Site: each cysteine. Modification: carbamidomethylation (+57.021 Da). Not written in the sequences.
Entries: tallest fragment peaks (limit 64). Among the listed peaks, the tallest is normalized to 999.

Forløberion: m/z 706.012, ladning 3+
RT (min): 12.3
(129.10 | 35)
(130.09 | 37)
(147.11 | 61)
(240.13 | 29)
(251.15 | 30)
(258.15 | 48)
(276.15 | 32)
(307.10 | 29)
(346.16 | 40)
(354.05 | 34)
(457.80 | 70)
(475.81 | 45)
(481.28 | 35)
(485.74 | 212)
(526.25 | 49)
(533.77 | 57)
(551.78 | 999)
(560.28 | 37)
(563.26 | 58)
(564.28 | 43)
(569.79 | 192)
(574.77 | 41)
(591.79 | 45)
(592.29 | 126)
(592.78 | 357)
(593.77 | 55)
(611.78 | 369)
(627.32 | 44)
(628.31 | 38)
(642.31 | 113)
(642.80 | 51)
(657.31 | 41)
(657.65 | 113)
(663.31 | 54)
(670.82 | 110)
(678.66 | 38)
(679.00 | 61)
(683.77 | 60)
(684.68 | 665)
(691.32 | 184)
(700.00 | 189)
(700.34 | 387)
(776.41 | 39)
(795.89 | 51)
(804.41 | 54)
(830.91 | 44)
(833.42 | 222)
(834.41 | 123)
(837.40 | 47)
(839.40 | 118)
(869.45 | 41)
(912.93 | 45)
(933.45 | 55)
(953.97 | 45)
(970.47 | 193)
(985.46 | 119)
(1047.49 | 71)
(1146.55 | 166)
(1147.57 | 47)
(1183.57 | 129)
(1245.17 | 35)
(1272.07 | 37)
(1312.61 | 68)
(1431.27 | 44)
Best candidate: RTM(+15.99)SAQIEGGVHGLHSYEK
Reliability: high, 99%
Competing matches: none found
Chemical formula: C89H142N28O30S
Calculated monoisotopic mass: 2115.0167 Da
Fragment matches:
147.11 y1 +K
276.15 y2 +E
526.25 y4 +SY
663.31 y5 +H
833.42 y7 +GL
970.47 y8 +H
485.74 y8^2
1183.57 y11 +GGV
592.29 y11^2
1312.61 y12 +E
563.26 b5
691.32 b6 +Q
346.16 b6^2
804.41 b7 +I
933.45 b8 +E
1047.49 b10 +GG
1146.55 b11 +V
642.31 b12^2 +H
670.82 b13^2 +G
795.89 b15^2 +LH
839.40 b16^2 +S
985.46 b18^2 +YE
129.10 y1-18
130.09 y1-17
258.15 y2-18
627.32 b6-64
869.45 b8-64
830.91 b16-17^2
776.41 a7
684.68 precursor-64^3
700.00 precursor-18^3
700.34 precursor-17^3
251.15 internal LH

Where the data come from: The analysed material came from Homo sapiens. The sample: run type: fraction series; strain: HEK293; material: cells; fraction: 15. Peptides were generated by digestion with trypsin. MS/MS fragmentation: HCD.